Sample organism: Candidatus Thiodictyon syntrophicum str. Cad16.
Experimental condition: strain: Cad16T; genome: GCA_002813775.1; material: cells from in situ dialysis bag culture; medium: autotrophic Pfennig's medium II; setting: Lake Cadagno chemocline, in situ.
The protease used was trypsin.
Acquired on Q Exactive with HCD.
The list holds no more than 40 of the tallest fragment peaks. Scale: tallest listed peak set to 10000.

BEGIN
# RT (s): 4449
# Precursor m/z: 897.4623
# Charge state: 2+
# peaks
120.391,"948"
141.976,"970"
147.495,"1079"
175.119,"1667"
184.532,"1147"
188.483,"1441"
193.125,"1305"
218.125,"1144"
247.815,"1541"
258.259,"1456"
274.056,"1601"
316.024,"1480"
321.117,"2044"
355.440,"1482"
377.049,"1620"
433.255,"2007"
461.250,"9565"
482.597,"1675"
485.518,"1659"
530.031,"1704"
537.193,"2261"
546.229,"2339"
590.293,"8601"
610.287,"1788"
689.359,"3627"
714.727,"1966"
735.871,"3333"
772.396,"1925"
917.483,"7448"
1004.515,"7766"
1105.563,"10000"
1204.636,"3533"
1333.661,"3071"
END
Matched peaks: 175.119 [y1]; 433.255 [a4]; 461.250 [b4]; 590.293 [b5]; 689.359 [b6]; 735.871 [y13^2+]; 772.396 [b7-18]; 917.483 [y8]; 1004.515 [y9]; 1105.563 [y10]; 1204.636 [y11]
Best match: (-17.03)-QLVHEVTSPQAFEGLR
Estimated confidence: very likely, 90%
Chemical formula: C80H124N22O25
Calculated monoisotopic mass: 1792.9108 Da
Precursor error: -0.4 ppm
Bonds covered: 7 of 15
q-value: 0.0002
From protein: 3-isopropylmalate dehydratase large subunit (leuC, A0A2K8U8L5)
Position in protein: 31-46
Protein's organism: Candidatus Thiodictyon
Neutral mass: 1792.910 Da